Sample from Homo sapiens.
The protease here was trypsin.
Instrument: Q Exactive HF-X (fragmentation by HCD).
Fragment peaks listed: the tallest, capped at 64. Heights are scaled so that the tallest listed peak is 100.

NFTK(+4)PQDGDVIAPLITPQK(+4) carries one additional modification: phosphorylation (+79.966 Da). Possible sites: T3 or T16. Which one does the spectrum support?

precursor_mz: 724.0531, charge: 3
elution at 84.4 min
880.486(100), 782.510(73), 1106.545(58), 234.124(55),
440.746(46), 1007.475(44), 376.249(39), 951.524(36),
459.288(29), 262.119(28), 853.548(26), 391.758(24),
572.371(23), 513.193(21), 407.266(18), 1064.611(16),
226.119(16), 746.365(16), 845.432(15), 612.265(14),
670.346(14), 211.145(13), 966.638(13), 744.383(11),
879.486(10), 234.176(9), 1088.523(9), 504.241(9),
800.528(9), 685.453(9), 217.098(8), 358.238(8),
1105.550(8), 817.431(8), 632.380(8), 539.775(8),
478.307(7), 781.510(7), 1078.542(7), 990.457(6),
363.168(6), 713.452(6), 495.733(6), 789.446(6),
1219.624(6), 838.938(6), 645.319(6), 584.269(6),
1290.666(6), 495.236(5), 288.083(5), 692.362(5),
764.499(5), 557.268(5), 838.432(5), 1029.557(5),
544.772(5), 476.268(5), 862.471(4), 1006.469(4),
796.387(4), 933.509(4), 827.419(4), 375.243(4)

The peptide is NFTK(+4)PQDGDVIAPLIT(ph)PQK(+4); the site is T16. On the basis of y7++ at 440.746, y7+ at 880.486 and b10+ at 1106.545, the site that fits is T16, not T3.

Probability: 99%
Fragment assignments: y3+ = 376.249; y4+ = 557.268; y5+ = 670.346; y7+ = 880.486; y7++ = 440.746; y8+ = 951.524; y8++ = 476.268; y9+ = 1064.611; y15++ = 838.432; b2+ = 262.119; b3+ = 363.168; b9+ = 1007.475; b9++ = 504.241; b10+ = 1106.545; b11+ = 1219.624; b12+ = 1290.666; y3-H2O+ = 358.238; y4-H3PO4+ = 459.288; y5-H3PO4+ = 572.371; y6-H3PO4+ = 685.453; y7-H3PO4+ = 782.510; y7-H2O+ = 862.471; y7-H3PO4++ = 391.758; y8-H3PO4+ = 853.548; y8-H2O+ = 933.509; y9-H3PO4+ = 966.638; y15-H3PO4++ = 789.446; b9-NH3+ = 990.457; b9-H2O++ = 495.236; b9-NH3++ = 495.733; b10-H2O+ = 1088.523; b10-H2O++ = 544.772; a2+ = 234.124; a10+ = 1078.542; int. PL = 211.145; int. PQ = 226.119; int. TK(+4) = 234.176; int. DGD = 288.083; int. PQDGD = 513.193; int. PQDGDV = 612.265; y15++ isotope = 838.938